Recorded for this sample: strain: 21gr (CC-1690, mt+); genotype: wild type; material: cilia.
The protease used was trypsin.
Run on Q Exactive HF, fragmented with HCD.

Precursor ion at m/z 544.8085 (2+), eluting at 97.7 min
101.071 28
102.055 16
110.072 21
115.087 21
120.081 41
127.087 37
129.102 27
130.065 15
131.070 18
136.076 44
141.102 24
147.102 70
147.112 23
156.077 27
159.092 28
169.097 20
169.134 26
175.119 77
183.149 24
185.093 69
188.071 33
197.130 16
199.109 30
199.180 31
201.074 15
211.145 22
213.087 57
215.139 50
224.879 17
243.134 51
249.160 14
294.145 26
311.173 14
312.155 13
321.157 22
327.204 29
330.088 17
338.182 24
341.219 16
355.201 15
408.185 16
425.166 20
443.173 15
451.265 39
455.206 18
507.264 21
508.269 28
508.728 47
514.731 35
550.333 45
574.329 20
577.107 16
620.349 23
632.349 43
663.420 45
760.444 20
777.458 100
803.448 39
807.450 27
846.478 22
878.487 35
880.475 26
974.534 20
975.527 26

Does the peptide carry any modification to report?
No modification to report.

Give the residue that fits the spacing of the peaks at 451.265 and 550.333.
The gap comes to 99.068. The residue that fits is valine (V), residue mass 99.068.

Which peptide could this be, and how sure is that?
DPVNLVIYR
Confidence: 0.99

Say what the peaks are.
Y immonium 136.076; y1 175.119; a2 185.093; b2 213.087; b3-H2O 294.145; int(PVN) 311.173; b3 312.155; y2-NH3 321.157; int(VNL) 327.204; y2 338.182; b4-H2O 408.185; y3 451.265; y4 550.333; b6-H2O 620.349; y5 663.420; y6-NH3 760.444; y6 777.458

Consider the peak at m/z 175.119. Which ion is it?
Assignment for m/z 175.119: y1, i.e. the last residue (R), charge 1+.

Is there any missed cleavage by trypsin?
No missed sites.

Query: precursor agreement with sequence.
With a calculated m/z of 544.8086, the error comes to -0.1 ppm.

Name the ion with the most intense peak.
The m/z 777.458 peak is y6, meaning the last 6 residues (NLVIYR), charge 1+.